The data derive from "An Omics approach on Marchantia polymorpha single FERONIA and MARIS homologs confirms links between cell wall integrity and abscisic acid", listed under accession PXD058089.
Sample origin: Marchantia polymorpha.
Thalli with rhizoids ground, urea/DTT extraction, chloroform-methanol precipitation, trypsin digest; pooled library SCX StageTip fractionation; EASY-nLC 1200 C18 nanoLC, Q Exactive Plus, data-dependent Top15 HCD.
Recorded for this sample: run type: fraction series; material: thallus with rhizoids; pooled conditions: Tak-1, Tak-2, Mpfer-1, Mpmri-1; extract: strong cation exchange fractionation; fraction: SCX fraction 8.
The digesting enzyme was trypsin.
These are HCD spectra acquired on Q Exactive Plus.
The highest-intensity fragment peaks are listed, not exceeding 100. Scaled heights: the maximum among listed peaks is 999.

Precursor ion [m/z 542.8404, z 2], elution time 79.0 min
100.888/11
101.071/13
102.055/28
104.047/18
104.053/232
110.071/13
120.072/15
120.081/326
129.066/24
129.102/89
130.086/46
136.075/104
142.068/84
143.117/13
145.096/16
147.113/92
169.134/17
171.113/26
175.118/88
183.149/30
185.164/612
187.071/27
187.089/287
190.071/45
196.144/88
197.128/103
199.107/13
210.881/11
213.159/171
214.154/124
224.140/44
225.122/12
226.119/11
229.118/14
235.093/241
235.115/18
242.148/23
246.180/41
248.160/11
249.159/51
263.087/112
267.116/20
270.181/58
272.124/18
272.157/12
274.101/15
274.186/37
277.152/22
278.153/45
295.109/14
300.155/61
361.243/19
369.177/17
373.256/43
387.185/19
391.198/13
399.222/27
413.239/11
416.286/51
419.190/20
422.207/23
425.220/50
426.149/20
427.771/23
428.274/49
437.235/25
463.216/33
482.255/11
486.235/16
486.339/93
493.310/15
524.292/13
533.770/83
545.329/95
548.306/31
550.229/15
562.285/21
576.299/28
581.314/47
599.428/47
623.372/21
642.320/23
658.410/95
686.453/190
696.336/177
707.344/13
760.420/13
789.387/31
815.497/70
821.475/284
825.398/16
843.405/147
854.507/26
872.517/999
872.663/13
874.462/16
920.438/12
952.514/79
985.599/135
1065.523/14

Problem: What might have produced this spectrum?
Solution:
1. VLGESLLVVR (confidence 99%)

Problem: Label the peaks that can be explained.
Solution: 175.118 is y1, 274.186 is y2, 373.256 is y3, 486.339 is y4, 599.428 is y5, 686.453 is y6, 815.497 is y7, 872.517 is y8, 985.599 is y9, 493.310 is y9(2+), 213.159 is b2, 270.181 is b3, 399.222 is b4, 854.507 is y8-18, 185.164 is a2, 274.101 is internal GES, 300.155 is internal LGE, 387.185 is internal LGES, 102.055 is imm(E)
Probable second peptide in the scan: MMYIEGLVK, charge 2, m/z 542.28; its peaks: 147.113 is y1, 246.180 is y2, 263.087 is b2, 416.286 is y4, 426.149 is b3, 545.329 is y5, 658.410 is y6, 821.475 is y7, 952.514 is y8